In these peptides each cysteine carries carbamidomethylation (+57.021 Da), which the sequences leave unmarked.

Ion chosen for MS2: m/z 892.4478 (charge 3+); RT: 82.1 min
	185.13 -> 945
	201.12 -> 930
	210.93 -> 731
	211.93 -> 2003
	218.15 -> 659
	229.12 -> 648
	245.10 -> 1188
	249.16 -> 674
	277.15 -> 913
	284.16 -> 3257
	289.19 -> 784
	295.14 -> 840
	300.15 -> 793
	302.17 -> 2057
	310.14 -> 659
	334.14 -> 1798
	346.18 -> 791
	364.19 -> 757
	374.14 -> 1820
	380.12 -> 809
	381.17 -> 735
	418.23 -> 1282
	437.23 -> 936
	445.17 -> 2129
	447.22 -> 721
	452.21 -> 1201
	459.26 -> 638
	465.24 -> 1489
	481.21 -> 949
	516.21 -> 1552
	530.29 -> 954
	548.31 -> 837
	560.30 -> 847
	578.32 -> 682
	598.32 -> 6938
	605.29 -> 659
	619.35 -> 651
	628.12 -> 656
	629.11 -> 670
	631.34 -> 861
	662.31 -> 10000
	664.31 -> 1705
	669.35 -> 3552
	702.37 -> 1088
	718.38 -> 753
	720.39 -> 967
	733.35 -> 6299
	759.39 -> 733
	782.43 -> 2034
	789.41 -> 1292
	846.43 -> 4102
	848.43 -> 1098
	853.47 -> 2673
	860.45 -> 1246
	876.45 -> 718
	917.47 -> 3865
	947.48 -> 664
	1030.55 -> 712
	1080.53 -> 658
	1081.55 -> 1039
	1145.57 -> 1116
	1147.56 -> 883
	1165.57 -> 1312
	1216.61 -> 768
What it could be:
- TSLYLAASASAEFFADIALAPM[Oxidation]EAAK, 99%
Mods: oxidation on M22; Chemical formula: C121H187N27O39S; Calculated mass: 2674.3200 Da; Matched intensity: 82%; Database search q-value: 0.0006; Neutral mass: 2674.322 Da; Order taken from the database: T1-L3, S8-E12, P21-M22, A25-K26
Assignments:
	185.13 -> 945 "internal LA"
	201.12 -> 930 "y2-NH3"
	210.93 -> 731 "?"
	211.93 -> 2003 "?"
	218.15 -> 659 "y2"
	229.12 -> 648 "internal DI"
	245.10 -> 1188 "internal PM[Oxidation]"
	249.16 -> 674 "internal LY-CO"
	277.15 -> 913 "internal LY"
	284.16 -> 3257 "b3-H2O"
	289.19 -> 784 "y3"
	295.14 -> 840 "internal FF"
	300.15 -> 793 "internal ADI"
	302.17 -> 2057 "b3"
	310.14 -> 659 "?"
	334.14 -> 1798 "internal FAD"
	346.18 -> 791 "internal SLY-H2O"
	364.19 -> 757 "internal SLY"
	374.14 -> 1820 "internal PM[Oxidation]E"
	380.12 -> 809 "?"
	381.17 -> 735 "?"
	418.23 -> 1282 "y4"
	437.23 -> 936 "a4"
	445.17 -> 2129 "internal APM[Oxidation]E"
	447.22 -> 721 "b4-H2O"
	452.21 -> 1201 "?"
	459.26 -> 638 "?"
	465.24 -> 1489 "b4"
	481.21 -> 949 "internal FFAD"
	516.21 -> 1552 "internal PM[Oxidation]EAA"
	530.29 -> 954 "?"
	548.31 -> 837 "?"
	560.30 -> 847 "b5-H2O"
	578.32 -> 682 "b5"
	598.32 -> 6938 "y6-CH4SO"
	605.29 -> 659 "?"
	619.35 -> 651 "?"
	628.12 -> 656 "?"
	629.11 -> 670 "?"
	631.34 -> 861 "b6-H2O"
	662.31 -> 10000 "y6"
	664.31 -> 1705 "?"
	669.35 -> 3552 "y7-CH4SO"
	702.37 -> 1088 "b7-H2O"
	718.38 -> 753 "?"
	720.39 -> 967 "b7"
	733.35 -> 6299 "y7"
	759.39 -> 733 "?"
	782.43 -> 2034 "y8-CH4SO"
	789.41 -> 1292 "b8-H2O"
	846.43 -> 4102 "y8"
	848.43 -> 1098 "?"
	853.47 -> 2673 "y9-CH4SO"
	860.45 -> 1246 "b9-H2O"
	876.45 -> 718 "?"
	917.47 -> 3865 "y9"
	947.48 -> 664 "b10-H2O"
	1030.55 -> 712 "y10"
	1080.53 -> 658 "?"
	1081.55 -> 1039 "?"
	1145.57 -> 1116 "y11"
	1147.56 -> 883 "b12-H2O"
	1165.57 -> 1312 "b12"
	1216.61 -> 768 "y12"

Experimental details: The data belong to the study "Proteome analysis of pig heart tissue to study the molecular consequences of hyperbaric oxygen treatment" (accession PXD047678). Derived from Sus scrofa domesticus. The sample: material: heart tissue (left ventricle); treatment: control (normobaric ventilation); extract: Triton X-100 soluble supernatant. Enzyme: trypsin. Fragmentation by HCD; spectra measured on Q Exactive.